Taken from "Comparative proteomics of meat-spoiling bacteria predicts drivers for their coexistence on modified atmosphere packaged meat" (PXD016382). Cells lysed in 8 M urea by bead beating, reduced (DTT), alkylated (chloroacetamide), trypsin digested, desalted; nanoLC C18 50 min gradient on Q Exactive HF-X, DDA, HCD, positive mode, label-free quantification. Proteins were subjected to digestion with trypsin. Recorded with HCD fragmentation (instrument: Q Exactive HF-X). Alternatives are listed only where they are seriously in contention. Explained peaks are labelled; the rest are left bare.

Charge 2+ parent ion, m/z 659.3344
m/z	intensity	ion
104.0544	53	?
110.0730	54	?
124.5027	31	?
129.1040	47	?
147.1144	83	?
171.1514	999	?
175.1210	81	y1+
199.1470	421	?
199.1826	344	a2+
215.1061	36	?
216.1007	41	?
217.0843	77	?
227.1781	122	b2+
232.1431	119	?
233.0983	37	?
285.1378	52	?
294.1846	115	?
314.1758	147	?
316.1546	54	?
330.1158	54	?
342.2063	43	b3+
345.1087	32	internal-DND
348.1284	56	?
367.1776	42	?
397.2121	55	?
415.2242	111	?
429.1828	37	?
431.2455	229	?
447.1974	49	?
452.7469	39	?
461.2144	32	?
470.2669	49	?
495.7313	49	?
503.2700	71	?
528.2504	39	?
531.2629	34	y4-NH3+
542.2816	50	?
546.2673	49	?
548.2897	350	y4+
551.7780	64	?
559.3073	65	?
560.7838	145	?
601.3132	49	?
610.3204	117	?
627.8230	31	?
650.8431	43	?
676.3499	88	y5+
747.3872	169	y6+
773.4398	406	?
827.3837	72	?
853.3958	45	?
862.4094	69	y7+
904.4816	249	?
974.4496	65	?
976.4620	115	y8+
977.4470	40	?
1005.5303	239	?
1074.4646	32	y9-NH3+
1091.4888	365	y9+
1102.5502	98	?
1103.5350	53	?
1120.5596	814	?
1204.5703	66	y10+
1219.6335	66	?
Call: ILDNDAQPFER
Posterior probability: 0.99
Lower-ranked matches: n/a
Modified residues: none | Elemental formula: C57H88N16O20 | Mass error: +13.8 ppm | Share of listed intensity explained: 24% | Bond coverage: 8 of 10 | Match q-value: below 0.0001 | Stretches of unproven order: P8-E10
Probable second peptide in the scan: VVDTMITQHFK (2+, m/z 659.85): y1+ 147.1144, b2+ 199.1470, y2+ 294.1846, b3+ 314.1758, b4+ 415.2242, y3+ 431.2455, b5+ 546.2673, y4+ 559.3073, y6+ 773.4398, y7+ 904.4816, y8+ 1005.5303, y9+ 1120.5596, y10+ 1219.6335